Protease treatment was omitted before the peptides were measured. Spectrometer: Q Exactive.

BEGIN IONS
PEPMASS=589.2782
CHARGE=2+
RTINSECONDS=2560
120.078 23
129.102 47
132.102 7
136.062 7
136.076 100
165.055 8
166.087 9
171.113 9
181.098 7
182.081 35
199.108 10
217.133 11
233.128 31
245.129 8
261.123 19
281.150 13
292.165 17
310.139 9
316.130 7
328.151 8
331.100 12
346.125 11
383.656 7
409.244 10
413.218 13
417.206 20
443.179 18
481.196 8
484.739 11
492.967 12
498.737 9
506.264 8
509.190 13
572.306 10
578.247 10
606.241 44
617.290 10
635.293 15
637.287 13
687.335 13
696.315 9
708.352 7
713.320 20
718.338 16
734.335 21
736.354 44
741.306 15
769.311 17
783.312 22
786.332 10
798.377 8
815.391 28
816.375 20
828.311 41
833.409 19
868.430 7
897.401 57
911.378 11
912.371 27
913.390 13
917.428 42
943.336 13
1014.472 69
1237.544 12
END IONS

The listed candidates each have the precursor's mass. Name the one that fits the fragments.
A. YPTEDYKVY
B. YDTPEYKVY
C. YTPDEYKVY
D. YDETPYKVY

Candidate A: YPTEDYKVY. b and y ions matched: 13 for A, 9 for B, 10 for C and 10 for D.

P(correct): 99%
Annotation: 136.08 immonium Y; 171.11 internal PT-CO; 181.10 internal PT-H2O; 182.08 y1; 199.11 internal PT; 233.13 a2; 261.12 b2; 281.15 y2; 292.17 internal YK; 310.14 internal PTE-H2O; 328.15 internal PTE; 346.13 internal TED; 409.24 y3; 443.18 internal PTED; 498.74 b8++; 506.26 internal DYKV; 509.19 internal TEDY; 572.31 y4; 578.25 a5; 606.24 b5; 687.34 y5; 734.34 internal PTEDYK; 741.31 a6; 769.31 b6; 798.38 y6-H2O; 816.38 y6; 897.40 b7; 917.43 y7; 1014.47 y8